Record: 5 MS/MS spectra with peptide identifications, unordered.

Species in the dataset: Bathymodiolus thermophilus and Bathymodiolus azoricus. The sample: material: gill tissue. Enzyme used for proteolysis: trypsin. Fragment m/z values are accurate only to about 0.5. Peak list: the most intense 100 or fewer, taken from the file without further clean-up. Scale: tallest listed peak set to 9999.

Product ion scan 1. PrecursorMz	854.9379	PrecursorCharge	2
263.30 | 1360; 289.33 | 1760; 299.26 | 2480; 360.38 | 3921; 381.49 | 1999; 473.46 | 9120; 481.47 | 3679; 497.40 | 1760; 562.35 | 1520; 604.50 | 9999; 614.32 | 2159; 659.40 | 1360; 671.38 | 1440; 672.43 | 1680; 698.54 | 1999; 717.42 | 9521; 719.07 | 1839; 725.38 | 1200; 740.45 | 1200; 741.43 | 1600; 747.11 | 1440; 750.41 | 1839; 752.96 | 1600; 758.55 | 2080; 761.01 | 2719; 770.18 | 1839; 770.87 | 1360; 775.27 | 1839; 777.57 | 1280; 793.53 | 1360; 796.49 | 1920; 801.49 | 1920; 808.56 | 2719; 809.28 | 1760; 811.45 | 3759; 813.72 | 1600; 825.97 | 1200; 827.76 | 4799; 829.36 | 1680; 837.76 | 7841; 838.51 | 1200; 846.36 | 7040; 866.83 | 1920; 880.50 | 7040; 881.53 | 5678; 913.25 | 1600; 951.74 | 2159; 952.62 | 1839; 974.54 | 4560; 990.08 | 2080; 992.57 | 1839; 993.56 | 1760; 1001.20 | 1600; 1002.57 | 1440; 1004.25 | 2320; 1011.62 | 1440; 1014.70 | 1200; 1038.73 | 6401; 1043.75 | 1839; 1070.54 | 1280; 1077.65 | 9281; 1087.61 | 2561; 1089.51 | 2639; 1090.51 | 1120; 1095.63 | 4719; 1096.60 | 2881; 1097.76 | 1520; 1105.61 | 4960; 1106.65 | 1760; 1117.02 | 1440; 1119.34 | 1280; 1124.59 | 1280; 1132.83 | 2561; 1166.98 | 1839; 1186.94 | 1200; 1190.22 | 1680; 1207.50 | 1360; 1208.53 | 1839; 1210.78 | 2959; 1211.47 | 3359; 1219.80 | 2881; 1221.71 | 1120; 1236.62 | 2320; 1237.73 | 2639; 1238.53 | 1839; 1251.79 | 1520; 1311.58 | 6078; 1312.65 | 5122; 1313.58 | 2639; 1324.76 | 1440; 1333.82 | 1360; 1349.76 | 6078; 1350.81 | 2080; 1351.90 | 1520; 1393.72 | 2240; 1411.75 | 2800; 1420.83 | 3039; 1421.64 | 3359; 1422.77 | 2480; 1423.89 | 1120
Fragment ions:
y2 289.33
b3 299.26
y3 360.38
y4 473.46
b5-H2O 481.47
y5 604.50
b6 614.32
b7 671.38
y6 717.42
b8-H2O 740.45
b8-NH3 741.43
b8 758.55
y14^2 770.18
b9-H2O 811.45
b9 829.36
p-H2O^2 846.36
y7 880.50
y8 951.74
b10-H2O 974.54
b10 992.57
y9 1038.73
b11-H2O 1087.61
y10 1095.63
y10 M+1 1096.60
b11 1105.61
b11 M+1 1106.65
y11 1210.78
b12 1236.62
y12 1311.58
y12 M+1 1312.65
b13 1349.76
b13 M+1 1350.81
b14 1420.83
b14 M+1 1421.64
Best hit: AVQVTDGSAYLMLANR (near certain, 99%)
Intensity explained: 49%
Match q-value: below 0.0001
Order not fixed by the main ion series: A1-V2, N15-R16

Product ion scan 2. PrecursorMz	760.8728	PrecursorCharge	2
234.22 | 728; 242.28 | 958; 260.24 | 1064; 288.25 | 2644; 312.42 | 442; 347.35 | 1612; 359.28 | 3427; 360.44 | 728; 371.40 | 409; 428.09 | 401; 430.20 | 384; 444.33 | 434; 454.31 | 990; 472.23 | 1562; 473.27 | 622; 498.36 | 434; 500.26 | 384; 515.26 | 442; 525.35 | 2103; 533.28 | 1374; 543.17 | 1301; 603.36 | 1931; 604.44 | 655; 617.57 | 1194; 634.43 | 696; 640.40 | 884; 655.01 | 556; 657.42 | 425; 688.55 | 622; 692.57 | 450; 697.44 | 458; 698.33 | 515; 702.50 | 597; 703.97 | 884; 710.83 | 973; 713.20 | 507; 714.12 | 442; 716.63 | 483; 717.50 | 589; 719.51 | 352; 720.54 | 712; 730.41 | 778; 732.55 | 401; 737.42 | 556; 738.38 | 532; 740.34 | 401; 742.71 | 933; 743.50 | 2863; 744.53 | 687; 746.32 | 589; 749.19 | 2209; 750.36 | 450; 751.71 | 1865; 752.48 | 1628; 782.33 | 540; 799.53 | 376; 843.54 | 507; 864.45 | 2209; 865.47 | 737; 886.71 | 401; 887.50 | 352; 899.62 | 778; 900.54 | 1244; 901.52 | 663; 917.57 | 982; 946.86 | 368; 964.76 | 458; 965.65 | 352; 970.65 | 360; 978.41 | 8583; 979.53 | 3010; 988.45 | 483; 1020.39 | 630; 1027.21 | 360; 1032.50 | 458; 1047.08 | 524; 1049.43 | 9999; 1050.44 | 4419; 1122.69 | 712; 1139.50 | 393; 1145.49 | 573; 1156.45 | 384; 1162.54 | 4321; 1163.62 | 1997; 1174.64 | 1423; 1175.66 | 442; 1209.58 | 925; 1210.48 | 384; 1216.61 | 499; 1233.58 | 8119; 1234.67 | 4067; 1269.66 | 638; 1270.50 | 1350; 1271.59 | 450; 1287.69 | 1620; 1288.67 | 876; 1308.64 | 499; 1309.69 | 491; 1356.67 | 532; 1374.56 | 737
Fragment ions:
y2 234.22
a2 260.24
b2 288.25
y3 347.35
b3 359.28
b3 M+1 360.44
a4 444.33
b4-H2O 454.31
b4 472.23
b4 M+1 473.27
b5-H2O or y9^2 525.35
y4 533.28
b5 543.17
y11^2 617.57
y5 634.43
b6-NH3 640.40
b6 657.42
y12^2 710.83
y6 749.19
y6 M+1 750.36
p-H2O^2 751.71
y7 864.45
y7 M+1 865.47
y8 978.41
y8 M+1 979.53
b9 988.45
y9-NH3 1032.50
y9 1049.43
y9 M+1 1050.44
y10-NH3 1145.49
b10-H2O 1156.45
y10 1162.54
y10 M+1 1163.62
b10 1174.64
b10 M+1 1175.66
y11-NH3 1216.61
y11 1233.58
y11 M+1 1234.67
b11-H2O 1269.66
b11-NH3 1270.50
b11-NH3 M+1 1271.59
b11 1287.69
b11 M+1 1288.67
b12-H2O 1356.67
b12 1374.56
Best hit: TWALANDDTWISK (near certain, 99%)
Intensity explained: 71%
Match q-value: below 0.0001
Order not fixed by the main ion series: none

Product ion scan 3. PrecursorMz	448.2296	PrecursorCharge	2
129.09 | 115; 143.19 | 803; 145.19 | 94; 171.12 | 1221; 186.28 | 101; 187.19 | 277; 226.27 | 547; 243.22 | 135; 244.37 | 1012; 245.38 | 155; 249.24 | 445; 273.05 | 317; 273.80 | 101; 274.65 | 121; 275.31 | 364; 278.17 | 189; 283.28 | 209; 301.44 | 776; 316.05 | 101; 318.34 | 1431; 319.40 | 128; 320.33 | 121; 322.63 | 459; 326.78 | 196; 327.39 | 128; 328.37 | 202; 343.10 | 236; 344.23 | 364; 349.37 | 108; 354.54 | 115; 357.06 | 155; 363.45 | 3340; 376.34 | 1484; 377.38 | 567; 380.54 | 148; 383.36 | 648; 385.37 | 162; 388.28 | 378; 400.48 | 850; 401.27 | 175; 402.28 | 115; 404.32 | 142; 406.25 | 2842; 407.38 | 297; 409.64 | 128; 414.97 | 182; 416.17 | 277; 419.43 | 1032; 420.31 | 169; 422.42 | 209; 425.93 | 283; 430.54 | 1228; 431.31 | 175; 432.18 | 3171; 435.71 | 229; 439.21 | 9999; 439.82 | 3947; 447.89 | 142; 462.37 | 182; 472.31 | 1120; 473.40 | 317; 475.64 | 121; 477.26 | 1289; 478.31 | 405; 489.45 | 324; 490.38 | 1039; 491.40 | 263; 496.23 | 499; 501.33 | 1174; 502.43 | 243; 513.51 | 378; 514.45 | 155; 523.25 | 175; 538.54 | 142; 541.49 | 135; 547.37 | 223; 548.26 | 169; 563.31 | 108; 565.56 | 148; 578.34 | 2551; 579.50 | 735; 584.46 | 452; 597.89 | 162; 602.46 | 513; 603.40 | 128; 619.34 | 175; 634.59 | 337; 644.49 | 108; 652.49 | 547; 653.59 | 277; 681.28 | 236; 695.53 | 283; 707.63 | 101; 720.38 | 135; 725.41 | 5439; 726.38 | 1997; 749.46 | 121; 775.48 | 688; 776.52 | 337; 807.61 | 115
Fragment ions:
a2 143.19
b2 171.12
b3 318.34
y7^2 363.45
y4-H2O 388.28
y4 406.25
y4 M+1 407.38
b4 419.43
b4 M+1 420.31
p-H2O^2 439.21
b5-H2O 472.31
b5-H2O M+1 473.40
y5 477.26
y5 M+1 478.31
b5 490.38
b5 M+1 491.40
b6 547.37
y6 578.34
y6 M+1 579.50
y7 725.41
y7 M+1 726.38
Best hit: GLFTAGSDK (near certain, 99%)
Intensity explained: 55%
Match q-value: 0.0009
Order not fixed by the main ion series: G1-L2, S7-K9

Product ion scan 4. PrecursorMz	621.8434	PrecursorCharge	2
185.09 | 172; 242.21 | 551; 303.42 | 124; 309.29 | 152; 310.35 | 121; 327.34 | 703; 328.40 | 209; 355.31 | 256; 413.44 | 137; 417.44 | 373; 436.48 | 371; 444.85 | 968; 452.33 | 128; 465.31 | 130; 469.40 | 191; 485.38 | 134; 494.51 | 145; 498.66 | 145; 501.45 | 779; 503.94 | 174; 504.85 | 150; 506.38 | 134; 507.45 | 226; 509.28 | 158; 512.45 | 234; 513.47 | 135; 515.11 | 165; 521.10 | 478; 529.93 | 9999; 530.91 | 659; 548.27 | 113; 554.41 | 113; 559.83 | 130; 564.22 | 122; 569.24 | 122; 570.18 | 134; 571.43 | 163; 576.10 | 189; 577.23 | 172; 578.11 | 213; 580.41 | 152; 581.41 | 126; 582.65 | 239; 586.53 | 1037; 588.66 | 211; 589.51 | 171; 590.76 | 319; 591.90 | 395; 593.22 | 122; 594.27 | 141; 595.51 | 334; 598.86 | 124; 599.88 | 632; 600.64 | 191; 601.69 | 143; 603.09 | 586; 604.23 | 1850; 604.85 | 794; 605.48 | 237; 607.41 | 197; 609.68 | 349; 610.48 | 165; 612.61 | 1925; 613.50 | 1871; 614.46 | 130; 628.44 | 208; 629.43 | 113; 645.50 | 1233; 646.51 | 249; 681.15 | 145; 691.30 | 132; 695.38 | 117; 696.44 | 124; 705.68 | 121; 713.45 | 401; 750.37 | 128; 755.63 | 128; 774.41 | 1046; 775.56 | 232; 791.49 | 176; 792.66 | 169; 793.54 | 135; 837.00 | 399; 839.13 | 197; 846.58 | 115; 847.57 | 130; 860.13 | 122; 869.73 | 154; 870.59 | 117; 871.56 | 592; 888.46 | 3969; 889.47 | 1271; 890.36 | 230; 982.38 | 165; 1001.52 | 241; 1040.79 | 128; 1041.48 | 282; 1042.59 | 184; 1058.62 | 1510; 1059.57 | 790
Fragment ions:
b3 242.21
a4 327.34
b4 355.31
y3 417.44
y7^2 444.85
y8^2 501.45
y4-H2O 512.45
y9^2 529.93
y10^2 586.53
p-H2O^2 612.61
y5-NH3 628.44
y5-NH3 M+1 629.43
y5 645.50
y5 M+1 646.51
b7 713.45
y6 774.41
y6 M+1 775.56
y7-NH3 871.56
y7 888.46
y7 M+1 889.47
y8 1001.52
y9 1058.62
y9 M+1 1059.57
Best hit: AIGINEDINKR (near certain, 99%)
Intensity explained: 60%
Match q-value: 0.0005
Order not fixed by the main ion series: N9-R11

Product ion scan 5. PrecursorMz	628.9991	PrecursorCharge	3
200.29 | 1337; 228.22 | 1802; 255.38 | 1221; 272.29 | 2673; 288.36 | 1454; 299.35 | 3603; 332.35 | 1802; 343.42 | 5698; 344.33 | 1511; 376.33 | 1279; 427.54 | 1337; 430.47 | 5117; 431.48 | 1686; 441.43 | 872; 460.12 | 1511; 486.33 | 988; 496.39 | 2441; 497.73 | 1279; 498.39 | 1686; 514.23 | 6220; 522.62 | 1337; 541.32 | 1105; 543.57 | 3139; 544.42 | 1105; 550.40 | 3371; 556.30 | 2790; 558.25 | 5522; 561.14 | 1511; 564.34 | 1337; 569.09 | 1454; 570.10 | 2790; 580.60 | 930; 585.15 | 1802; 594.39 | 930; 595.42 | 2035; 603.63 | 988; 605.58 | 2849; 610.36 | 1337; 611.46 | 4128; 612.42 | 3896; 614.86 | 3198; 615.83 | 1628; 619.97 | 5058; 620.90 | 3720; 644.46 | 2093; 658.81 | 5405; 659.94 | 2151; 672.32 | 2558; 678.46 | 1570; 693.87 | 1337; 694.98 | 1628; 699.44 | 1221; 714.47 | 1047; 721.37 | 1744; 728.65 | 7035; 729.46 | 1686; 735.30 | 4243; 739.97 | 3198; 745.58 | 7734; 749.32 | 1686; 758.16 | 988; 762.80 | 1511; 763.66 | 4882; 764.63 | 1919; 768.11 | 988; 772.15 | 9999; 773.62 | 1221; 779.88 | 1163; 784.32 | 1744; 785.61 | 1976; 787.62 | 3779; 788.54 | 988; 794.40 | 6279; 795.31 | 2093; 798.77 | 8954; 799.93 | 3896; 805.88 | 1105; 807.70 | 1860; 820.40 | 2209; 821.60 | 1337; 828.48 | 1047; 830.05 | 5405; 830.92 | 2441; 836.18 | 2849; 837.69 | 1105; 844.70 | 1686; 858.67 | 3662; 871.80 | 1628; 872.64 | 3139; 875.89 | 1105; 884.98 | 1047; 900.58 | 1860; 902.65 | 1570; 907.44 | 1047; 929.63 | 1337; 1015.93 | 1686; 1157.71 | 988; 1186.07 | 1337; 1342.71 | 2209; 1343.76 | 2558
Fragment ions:
a2 200.29
y2-NH3 255.38
y2 272.29
b3 299.35
y3 343.42
b9-H2O^2 427.54
y4 430.47
y4 M+1 431.48
y5 543.57
y5 M+1 544.42
b6 644.46
b13^2 672.32
y13^2 694.98
b14^2 728.65
y14^2 745.58
b15^2 772.15
y7 787.62
y7 M+1 788.54
y15^2 794.40
b16-H2O^2 798.77
b16^2 807.70
y8 900.58
Best hit: NIAPTFGGINLEDISAPR (near certain, 99%)
Intensity explained: 33%
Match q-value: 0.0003
Order not fixed by the main ion series: N1-A3, G7-N10, E12-D13, P17-R18